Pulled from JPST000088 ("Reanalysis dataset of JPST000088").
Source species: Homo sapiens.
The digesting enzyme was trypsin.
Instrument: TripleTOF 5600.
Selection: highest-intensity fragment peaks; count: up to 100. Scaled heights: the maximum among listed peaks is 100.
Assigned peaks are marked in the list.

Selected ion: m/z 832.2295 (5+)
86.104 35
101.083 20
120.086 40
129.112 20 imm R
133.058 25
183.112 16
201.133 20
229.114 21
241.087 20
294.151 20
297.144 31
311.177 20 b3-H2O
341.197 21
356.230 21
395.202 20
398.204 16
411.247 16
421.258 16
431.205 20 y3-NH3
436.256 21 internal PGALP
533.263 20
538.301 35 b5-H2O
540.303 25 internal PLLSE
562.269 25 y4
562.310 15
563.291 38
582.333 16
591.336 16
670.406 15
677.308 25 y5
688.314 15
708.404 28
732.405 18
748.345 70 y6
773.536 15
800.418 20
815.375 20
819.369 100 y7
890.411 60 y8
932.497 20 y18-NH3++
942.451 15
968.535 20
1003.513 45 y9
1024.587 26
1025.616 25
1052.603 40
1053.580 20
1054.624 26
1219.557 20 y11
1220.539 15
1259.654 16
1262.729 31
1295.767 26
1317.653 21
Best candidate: LQSLNLTGNC(+57.02)LDSFPAELFRPGALPLLSELAAADNC(+57.02)LR (possible)
Observed mass: 4156.111 Da